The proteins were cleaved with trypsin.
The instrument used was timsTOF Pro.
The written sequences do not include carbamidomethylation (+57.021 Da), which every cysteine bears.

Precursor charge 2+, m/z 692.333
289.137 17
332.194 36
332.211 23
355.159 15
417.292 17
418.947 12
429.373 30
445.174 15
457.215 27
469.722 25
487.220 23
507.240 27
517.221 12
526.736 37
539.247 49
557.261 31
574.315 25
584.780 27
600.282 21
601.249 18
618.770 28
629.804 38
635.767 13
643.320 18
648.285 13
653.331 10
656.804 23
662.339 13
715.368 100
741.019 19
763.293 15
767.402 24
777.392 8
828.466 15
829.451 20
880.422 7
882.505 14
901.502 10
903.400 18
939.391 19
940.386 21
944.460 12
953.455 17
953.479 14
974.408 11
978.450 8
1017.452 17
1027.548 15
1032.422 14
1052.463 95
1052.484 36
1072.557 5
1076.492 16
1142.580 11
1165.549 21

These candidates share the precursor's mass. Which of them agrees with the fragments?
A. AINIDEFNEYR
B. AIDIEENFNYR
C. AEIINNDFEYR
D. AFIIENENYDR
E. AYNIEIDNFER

Answer: D
In terms of matched b and y ions, the counts are 1 for A, 1 for B, 1 for C, 7 for D and 1 for E.

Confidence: 98%
What each peak is: 332.19 = b(3) | 526.74 = y(8) 2+ | 574.32 = b(5) | 656.80 = y(10) 2+ | 939.39 = y(7) | 940.39 = y(7) isotope | 1052.46 = y(8) | 1076.49 = b(9)-H2O | 1165.55 = y(9)